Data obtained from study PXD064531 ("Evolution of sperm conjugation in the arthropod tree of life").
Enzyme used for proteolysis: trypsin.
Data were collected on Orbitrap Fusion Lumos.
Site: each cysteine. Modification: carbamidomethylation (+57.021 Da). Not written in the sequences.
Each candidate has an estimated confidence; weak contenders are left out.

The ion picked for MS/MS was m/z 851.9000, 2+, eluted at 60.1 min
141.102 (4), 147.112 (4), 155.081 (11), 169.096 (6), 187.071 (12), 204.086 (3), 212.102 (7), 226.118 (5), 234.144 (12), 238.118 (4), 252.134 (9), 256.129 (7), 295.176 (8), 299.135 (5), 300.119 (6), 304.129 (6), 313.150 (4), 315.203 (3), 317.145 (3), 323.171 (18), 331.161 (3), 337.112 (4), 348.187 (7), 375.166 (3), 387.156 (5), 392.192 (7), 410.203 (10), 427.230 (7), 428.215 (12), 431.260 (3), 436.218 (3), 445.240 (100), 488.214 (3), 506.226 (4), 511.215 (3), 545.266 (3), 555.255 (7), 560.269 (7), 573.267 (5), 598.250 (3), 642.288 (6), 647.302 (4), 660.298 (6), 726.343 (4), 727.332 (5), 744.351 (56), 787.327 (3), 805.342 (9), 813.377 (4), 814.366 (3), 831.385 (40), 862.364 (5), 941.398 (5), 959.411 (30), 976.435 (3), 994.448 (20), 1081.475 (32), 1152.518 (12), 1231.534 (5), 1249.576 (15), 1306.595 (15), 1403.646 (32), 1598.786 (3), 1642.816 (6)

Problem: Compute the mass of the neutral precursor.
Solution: Evaluating 2 × (m/z − 1.00728) gives 1701.785 Da.

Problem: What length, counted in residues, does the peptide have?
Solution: 17 residues in total.

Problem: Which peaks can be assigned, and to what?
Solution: {"y1+ +K": 147.11, "y2+ +S": 234.14, "y3+ +N": 348.19, "y4+ +P": 445.24, "y5+ +D": 560.27, "y6+ +S": 647.30, "y7+ +P": 744.35, "y8+ +S": 831.39, "y9+ +Y": 994.45, "y10+ +S": 1081.48, "y11+ +A": 1152.52, "y12+ +P": 1249.58, "y13+ +G": 1306.60, "y14+ +P": 1403.65, "b2+ +EG": 187.07, "y3-NH3+": 331.16, "y4-H2O+": 427.23, "y4-NH3+": 428.22, "y7-H2O+": 726.34, "y7-NH3+": 727.33, "y8-H2O+": 813.38, "y8-NH3+": 814.37, "y9-H2O+": 976.44, "b5-H2O+": 436.22, "internal PA-CO": 141.10, "internal PG": 155.08, "internal PA": 169.10, "internal PN": 212.10, "internal GPA": 226.12, "internal PAS-H2O": 238.12, "internal PGP": 252.13, "internal PAS": 256.13, "internal PNS": 299.14, "internal PSD": 300.12, "internal GPAS": 313.15, "internal PGPA": 323.17, "internal PGPAS": 410.20, "internal PASYS": 506.23, "internal PSDPN": 511.22, "internal PGPASY": 573.27, "internal PSDPNS": 598.25}

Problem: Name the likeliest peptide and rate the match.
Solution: EGLPGPASYSPSDPNSK
ID confidence: 99%

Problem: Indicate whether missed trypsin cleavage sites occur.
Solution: No, none.

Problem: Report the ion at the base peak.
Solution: For m/z 445.240, the assignment is y4+: the last 4 residues (PNSK), charge 1+.

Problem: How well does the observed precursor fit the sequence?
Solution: Theoretical m/z = 851.8996, thus error = +0.5 ppm.

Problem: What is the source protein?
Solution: Uncharacterized protein (g.38314, A0A1B6GBD9, Cuerna arida), residues 240 to 256.